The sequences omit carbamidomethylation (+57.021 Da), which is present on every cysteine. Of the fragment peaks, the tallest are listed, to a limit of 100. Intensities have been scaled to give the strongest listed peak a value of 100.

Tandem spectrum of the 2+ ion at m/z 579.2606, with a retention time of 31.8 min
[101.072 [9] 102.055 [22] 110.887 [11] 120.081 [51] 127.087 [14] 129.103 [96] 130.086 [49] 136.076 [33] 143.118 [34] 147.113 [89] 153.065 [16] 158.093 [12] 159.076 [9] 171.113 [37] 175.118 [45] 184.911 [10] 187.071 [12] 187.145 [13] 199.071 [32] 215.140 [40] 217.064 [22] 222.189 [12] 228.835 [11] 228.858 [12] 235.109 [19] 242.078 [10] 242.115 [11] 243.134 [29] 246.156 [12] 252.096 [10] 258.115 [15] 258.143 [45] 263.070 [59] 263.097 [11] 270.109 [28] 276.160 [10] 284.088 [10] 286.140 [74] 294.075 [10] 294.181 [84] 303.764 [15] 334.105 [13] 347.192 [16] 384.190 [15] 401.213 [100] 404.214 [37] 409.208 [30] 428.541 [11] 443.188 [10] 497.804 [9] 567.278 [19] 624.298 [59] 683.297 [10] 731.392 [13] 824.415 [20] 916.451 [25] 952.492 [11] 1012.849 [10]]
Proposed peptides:
#1 M[+15.9949]DASLGYGAEK (99%)
Modified residues: oxidation on M1
Molecular formula: C48H76N12O19S
Calculated mass: 1156.5070 Da
Share of listed intensity explained: 40%
Backbone bonds with an ion: 7 of 10
Protein: Apolipophorins (apolpp, Q9V496)
Position in protein: 1803-1813
Taxon: Drosophila melanogaster
Ions assigned:
ion	m/z
imm E	102.06
y1-18	129.10
y1-17	130.09
imm Y	136.08
y1	147.11
b2-64	199.07
y2-18	258.14
b2	263.07
b3-64	270.11
b3	334.11
y3	347.19
y4	404.21
y5	567.28
y6	624.30
y8	824.42

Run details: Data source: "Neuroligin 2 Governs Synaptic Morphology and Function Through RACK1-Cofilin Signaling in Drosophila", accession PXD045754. Species sampled: Drosophila melanogaster. Recorded for this sample: extract: affinity pull-down. Proteins were digested with trypsin. Instrument: Q Exactive; fragmentation: HCD.